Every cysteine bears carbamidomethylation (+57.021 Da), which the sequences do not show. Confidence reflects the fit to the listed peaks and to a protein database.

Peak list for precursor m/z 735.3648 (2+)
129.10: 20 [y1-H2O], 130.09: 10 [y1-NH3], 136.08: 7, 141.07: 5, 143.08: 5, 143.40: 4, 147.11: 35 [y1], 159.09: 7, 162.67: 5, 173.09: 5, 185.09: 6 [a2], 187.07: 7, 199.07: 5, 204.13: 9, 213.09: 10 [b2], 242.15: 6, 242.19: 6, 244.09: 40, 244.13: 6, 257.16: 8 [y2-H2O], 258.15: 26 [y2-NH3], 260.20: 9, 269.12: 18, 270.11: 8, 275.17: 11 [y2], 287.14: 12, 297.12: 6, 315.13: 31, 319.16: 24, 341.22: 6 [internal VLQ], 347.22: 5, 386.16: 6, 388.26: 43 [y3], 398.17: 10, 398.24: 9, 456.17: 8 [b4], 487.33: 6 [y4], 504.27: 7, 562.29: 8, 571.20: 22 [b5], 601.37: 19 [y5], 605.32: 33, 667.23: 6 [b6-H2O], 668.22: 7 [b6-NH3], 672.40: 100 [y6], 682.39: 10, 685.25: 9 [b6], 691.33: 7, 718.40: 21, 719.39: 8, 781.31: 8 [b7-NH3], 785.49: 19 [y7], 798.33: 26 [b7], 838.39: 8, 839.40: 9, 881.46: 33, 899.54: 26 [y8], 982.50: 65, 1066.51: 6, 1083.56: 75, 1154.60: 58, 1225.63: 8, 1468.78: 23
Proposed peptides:
* (-18.01)-ETENDNIANVLQK: 0.70
Neutral mass: 1468.715 Da

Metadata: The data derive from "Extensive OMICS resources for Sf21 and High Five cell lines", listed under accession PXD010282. The study covers Spodoptera frugiperda and Trichoplusia ni. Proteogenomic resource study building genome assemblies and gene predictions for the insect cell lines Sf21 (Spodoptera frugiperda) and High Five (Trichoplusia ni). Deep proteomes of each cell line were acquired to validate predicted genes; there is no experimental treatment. Conditions of this sample: strain: High Five; material: cells; extract: tryptic peptides, high pH reversed-phase prefractionated; method: MaxQuant Andromeda peak list, HCD FTMS. The proteins had been digested by trypsin. The software merged each recognised isotope cluster into one peak at charge 1.